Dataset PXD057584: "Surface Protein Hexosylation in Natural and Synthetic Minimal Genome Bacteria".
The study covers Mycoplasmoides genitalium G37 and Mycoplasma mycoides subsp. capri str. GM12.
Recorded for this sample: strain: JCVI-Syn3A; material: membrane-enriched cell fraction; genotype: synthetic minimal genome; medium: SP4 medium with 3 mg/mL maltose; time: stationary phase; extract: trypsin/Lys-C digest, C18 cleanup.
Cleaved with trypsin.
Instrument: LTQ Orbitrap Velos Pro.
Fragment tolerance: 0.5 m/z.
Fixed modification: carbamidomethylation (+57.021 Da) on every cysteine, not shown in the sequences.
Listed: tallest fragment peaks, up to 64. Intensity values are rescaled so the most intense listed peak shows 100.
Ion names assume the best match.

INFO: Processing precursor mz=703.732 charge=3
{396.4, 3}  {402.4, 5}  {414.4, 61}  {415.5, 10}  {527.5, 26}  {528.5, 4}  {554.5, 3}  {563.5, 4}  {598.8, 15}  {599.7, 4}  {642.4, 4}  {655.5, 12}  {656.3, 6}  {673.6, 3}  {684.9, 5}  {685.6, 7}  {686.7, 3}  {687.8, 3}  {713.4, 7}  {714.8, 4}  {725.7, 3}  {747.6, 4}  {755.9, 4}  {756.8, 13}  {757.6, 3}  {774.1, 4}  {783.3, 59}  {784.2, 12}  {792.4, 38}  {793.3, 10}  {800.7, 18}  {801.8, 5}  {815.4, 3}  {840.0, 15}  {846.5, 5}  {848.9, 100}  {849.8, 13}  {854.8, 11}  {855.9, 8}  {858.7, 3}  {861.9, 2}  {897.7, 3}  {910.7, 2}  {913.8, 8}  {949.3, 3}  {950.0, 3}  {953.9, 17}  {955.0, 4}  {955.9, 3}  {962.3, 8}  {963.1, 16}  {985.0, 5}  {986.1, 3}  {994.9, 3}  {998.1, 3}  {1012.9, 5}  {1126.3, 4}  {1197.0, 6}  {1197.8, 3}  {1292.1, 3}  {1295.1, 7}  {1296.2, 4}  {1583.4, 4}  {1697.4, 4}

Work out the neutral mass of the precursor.
Neutral mass: 2108.174 Da; formula: (m/z − 1.00728) × 3.

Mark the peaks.
y4+ (414.4), y5+ (527.5), y6+ (598.8), y7+ (685.6), y8+ (800.7), y9+ (913.8), y17++ (854.8), y19++ (962.3), b4+ (402.4), b10+ (1012.9), b11++ (563.5), b12+ (1197.0), b13++ (655.5), b15++ (756.8), b16++ (792.4), b17++ (848.9), b19++ (953.9), y4-H2O+ (396.4), b11-H2O++ (554.5), b15-H2O++ (747.6), b16-H2O++ (783.3), y4+ M+1 (415.5), y5+ M+1 (528.5), y6+ M+1 (599.7), y7+ M+1 (686.7), y8+ M+1 (801.8), b12+ M+1 (1197.8)

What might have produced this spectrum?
{"SVSQPLETGILAIDSAIPIGK": "99%"}

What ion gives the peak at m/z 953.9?
The annotation at m/z 953.9 is b19++, which stands for the first 19 residues (SVSQPLETGILAIDSAIPI), charge 2+.

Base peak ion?
m/z 848.9 is labelled b17++, which refers to the first 17 residues (SVSQPLETGILAIDSAI), charge 2+.